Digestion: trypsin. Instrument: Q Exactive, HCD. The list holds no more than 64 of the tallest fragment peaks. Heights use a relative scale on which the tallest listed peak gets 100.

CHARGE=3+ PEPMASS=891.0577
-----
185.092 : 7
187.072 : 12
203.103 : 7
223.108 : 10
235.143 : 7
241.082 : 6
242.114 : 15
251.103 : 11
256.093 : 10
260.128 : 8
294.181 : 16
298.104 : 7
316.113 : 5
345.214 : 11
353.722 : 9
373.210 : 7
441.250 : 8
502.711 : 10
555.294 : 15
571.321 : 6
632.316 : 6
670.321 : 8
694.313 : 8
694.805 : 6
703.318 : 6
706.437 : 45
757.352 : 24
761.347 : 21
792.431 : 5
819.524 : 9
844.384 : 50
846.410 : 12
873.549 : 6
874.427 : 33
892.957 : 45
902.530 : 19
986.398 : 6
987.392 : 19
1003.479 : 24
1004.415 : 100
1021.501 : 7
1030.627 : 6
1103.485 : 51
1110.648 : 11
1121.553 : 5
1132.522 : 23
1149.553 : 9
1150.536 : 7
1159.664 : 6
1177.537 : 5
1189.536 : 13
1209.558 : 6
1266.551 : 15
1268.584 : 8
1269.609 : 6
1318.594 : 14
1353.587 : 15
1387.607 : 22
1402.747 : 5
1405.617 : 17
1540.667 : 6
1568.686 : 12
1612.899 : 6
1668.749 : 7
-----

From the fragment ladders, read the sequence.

Precursor: m/z 891.0577; charge: 3+; neutral mass: 2670.151 Da.

Take water plus a proton (19.018) as the start and read the y series from the C-terminus:
y2 294.181: +275.163 = a gap that could be F + K
y3 441.250: +147.069 = F
y4 555.294: +114.044 = N
y5 670.321: +115.027 = D
y6 757.352: +87.031 = S
y7 844.384: +87.032 = S
y8 1004.415: +160.031 = C(+57.02)
y9 1103.485: +99.070 = V
y10 1266.551: +163.066 = Y
y11 1353.587: +87.036 = S
Interval from the last y ion to the full peptide (MH+): 1317.57 = a gap of unknown composition

Here is the b series, read from the N-terminus and starting from a proton (1.007):
b? 632.316: +631.309 = a gap of unknown composition
b? 761.347: +129.031 = E
b? 874.427: +113.080 = L/I
b? 1003.479: +129.052 = E
b? 1132.522: +129.043 = E
b? 1189.536: +57.014 = G
b? 1318.594: +129.058 = E
b? 1405.617: +87.023 = S
b? 1568.686: +163.069 = Y

The steps fix [gap 631.309]ELEEGESYVC(cam)SSDNF[gap 275.163], where a mass stands for residues that they leave open. Read L as L or I.

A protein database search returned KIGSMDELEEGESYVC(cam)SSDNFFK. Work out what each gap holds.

631.309: KIGSMD, 631.300 by calculation
275.163: FK, 275.163 by calculation
Calculated mass 2670.147 Da; observed 2670.151 Da.

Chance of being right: 99%
Labelled peaks: 187.072 internal EG, 223.108 internal SY-CO, 251.103 internal SY, 294.181 y2, 298.104 internal EEG-H2O, 316.113 internal EEG, 441.250 y3, 502.711 y8(2+), 555.294 y4, 632.316 b6, 670.321 y5, 694.313 b13-H2O(2+), 694.805 b13-NH3(2+), 703.318 b13(2+), 757.352 y6, 761.347 b7, 844.384 y7, 874.427 b8, 986.398 y8-H2O, 987.392 y8-NH3, 1003.479 b9, 1004.415 y8, 1103.485 y9, 1132.522 b10, 1189.536 b11, 1266.551 y10, 1318.594 b12, 1353.587 y11, 1387.607 b13-H2O, 1405.617 b13, 1568.686 b14